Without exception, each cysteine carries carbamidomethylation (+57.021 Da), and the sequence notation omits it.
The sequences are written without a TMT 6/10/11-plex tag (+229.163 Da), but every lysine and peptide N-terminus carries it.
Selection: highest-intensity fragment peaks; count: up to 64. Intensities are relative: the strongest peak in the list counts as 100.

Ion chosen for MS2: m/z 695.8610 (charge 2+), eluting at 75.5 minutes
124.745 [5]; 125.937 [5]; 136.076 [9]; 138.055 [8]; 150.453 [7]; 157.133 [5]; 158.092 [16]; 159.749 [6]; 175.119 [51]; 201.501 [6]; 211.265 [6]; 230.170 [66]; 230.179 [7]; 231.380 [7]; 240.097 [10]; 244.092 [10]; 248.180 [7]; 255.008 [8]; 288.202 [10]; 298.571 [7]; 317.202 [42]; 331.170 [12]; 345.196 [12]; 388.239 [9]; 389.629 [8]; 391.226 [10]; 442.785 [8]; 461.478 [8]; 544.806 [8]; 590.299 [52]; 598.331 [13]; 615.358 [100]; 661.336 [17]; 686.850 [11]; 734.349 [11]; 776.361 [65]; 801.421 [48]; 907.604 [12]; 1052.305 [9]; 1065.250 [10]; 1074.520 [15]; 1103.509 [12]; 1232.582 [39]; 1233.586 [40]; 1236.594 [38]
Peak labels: 175.119 -> y1, 288.202 -> y2, 615.358 -> y5, 801.421 -> y7, 1074.520 -> y10, 317.202 -> b1, 388.239 -> b2, 590.299 -> b4, 661.336 -> b5, 776.361 -> b6, 1103.509 -> b9, 158.092 -> y1-NH3, 598.331 -> y5-NH3, 686.850 -> p-H2O^2, 244.092 -> int(DQ), 230.170 -> intact tag
Best match: SASDADQQALR (confidence 99%)
PTMs: only the fixed ones | Formula: C53[13C]4H96N17[15N]O22 | Theoretical neutral mass: 1389.7051 Da | Error: +1.7 ppm | Intensity explained: 62% | Bonds covered: 7 of 10 | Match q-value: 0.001 | Protein's organism: Homo sapiens | Specificity: one end was not made by the enzyme

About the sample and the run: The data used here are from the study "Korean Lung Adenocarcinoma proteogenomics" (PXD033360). organism=Homo sapiens. Conditions of this sample: material: lung tissue; clinical group: never-smoker lung adenocarcinoma without EGFR or ALK alteration; extract: tryptic peptides, high-pH reversed-phase fraction, global proteome; fraction: 6. The sample was digested using trypsin. The instrument was Q Exactive, and the fragmentation method was HCD.